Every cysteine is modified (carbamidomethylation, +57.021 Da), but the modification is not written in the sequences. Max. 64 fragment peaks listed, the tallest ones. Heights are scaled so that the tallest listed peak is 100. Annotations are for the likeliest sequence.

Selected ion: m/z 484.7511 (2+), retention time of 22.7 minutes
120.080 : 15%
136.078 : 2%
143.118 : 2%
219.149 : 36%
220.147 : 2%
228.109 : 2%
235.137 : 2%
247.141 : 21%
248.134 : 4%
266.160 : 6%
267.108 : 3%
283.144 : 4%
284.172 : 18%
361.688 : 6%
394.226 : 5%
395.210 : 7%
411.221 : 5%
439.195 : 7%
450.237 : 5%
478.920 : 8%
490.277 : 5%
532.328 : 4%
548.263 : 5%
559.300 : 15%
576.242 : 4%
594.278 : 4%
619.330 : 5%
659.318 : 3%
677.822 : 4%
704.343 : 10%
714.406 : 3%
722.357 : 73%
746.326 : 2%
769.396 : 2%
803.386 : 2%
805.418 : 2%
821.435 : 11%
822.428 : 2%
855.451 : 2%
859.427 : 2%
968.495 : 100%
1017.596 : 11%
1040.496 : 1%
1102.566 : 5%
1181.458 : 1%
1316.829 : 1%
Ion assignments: 284.172 -> y2+, 559.300 -> y4+, 722.357 -> y5+, 361.688 -> y5++, 821.435 -> y6+, 411.221 -> y6++, 247.141 -> b2+, 266.160 -> y2-H2O+, 395.210 -> y3-NH3+, 219.149 -> a2+, 968.495 -> p+, 120.080 -> Imm-F, 136.078 -> Imm-Y
Proposed peptides:
* FVYFQHK, 0.90
PTMs: none; Formula: C49H65N11O10; Calculated mass: 967.4916 Da; Bond coverage: 4 of 6

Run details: enzyme=trypsin.